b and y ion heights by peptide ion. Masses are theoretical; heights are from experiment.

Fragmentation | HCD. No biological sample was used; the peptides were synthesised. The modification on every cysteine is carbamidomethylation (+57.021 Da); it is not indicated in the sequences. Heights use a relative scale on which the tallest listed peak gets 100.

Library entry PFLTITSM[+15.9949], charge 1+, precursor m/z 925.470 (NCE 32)
166.053 18 y1+
245.128 100 b2+
253.085 27 y2+
354.133 29 y3+
358.213 79 b3+
459.260 88 b4+
467.217 11 y4+
568.265 7 y5+
572.344 19 b5+
673.392 11 b6+
681.349 3 y6+
760.424 4 b7+

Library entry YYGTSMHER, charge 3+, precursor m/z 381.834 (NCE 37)
175.119 86 y1+
221.114 38 y3++
286.634 13 y4++
304.162 49 y2+
327.134 1 b2+
330.150 19 y5++
380.674 5 y6++
409.185 3 y7++
441.220 100 y3+
572.261 54 y4+
659.293 78 y5+
760.341 13 y6+
817.362 33 y7+

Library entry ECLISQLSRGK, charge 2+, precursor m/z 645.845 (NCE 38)
147.113 3 y1+
204.134 3 y2+
290.081 50 b2+
360.235 3 y3+
388.225 3 y7++
403.165 18 b3+
444.767 1 y8++
447.267 14 y4+
501.309 1 y9++
560.352 17 y5+
581.324 1 y10++
688.410 16 y6+
775.442 100 y7+
888.526 45 y8+
1001.610 25 y9+

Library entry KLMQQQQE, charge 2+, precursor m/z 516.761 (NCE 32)
148.060 94 y1+
242.186 42 b2+
276.119 47 y2+
315.176 36 b5++
373.227 100 b3+
379.205 13 b6++
404.178 16 y3+
501.285 52 b4+
629.344 76 b5+
757.403 73 b6+
885.461 28 b7+

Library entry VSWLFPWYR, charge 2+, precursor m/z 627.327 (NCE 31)
175.119 6 y1+
187.108 7 b2+
311.161 3 y4++
338.182 2 y2+
373.187 11 b3+
384.695 2 y5++
486.271 4 b4+
524.262 3 y3+
534.277 3 y7++
621.314 94 y4+
768.383 100 y5+
881.467 53 y6+
1067.546 20 y7+
1154.578 13 y8+

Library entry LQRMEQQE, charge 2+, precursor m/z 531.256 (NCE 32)
148.060 28 y1+
242.150 13 b2+
276.119 13 y2+
329.671 8 b5++
393.700 27 b6++
398.251 29 b3+
457.729 5 b7++
529.292 17 b4+
658.334 100 b5+
786.393 95 b6+
820.362 26 y6+
948.420 13 y7+

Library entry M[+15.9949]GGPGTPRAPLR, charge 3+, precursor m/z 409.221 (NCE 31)
175.119 37 y1+
193.132 1 y3++
205.064 17 b2+
262.086 5 b3+
355.227 24 y6++
385.256 7 y3+
405.751 11 y7++
434.262 32 y8++
456.293 8 y4+
482.788 99 y9++
511.299 55 y10++
539.809 100 y11++

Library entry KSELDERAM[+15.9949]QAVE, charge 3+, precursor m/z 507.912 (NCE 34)
148.060 100 y1+
216.134 4 b2+
247.129 16 y2+
345.177 4 b3+
429.719 3 b7++
458.261 3 b4+
465.238 9 b8++
538.756 50 b9++
573.288 9 b5+
589.280 7 y10++
602.785 77 b10++
638.304 57 b11++
687.838 8 b12++
929.469 1 b8+
1076.504 3 b9+

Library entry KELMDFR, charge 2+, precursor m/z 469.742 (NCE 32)
175.119 7 y1+
258.145 4 b2+
322.187 100 y2+
371.229 3 b3+
437.214 6 y3+
568.255 13 y4+
617.296 8 b5+
681.339 51 y5+
810.381 54 y6+

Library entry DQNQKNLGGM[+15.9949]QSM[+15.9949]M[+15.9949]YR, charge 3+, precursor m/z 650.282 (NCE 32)
175.119 33 y1+
243.112 26 y3++
244.093 100 b2+
316.630 7 y4++
338.182 25 y2+
358.136 18 b3+
360.146 10 y5++
364.670 4 b6++
421.212 12 b7++
424.175 9 y6++
449.723 2 b8++
478.233 9 b9++
485.218 26 y3+
486.194 23 b4+
497.693 14 y7++
526.204 7 y8++
551.751 4 b10++
554.715 7 y9++
614.289 8 b5+
632.253 39 y4+
719.285 75 y5+
728.332 38 b6+
732.326 22 y12++
796.355 7 y13++
841.416 19 b7+
847.344 57 y6+
853.376 20 y14++
898.438 7 b8+
955.459 15 b9+
994.379 3 y7+
1051.401 8 y8+
1102.495 4 b10+
1108.422 15 y9+

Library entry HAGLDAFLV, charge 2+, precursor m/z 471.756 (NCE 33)
118.086 34 y1+
209.103 16 b2+
231.170 30 y2+
379.209 6 b4+
494.236 19 b5+
565.273 100 b6+
712.341 96 b7+
825.425 12 b8+

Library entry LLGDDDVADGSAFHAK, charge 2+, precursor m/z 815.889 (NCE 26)
147.113 6 y1+
218.150 13 y2+
227.175 30 b2+
284.197 7 b3+
355.209 20 y3+
399.224 13 b4+
502.277 9 y4+
514.251 13 b5+
573.314 9 y5+
616.781 11 y12++
629.278 11 b6+
660.346 6 y6+
674.294 7 y13++
702.805 89 y14++
707.318 2 b14++
717.368 43 y7+
728.346 17 b7+
742.836 6 b15++
759.347 46 y15++
799.383 6 b8+
832.395 43 y8+
903.432 100 y9+
914.410 15 b9+
1002.500 24 y10+
1117.527 22 y11+
1232.554 19 y12+
1347.581 6 y13+
1404.603 67 y14+
1413.628 7 b14+
1484.665 4 b15+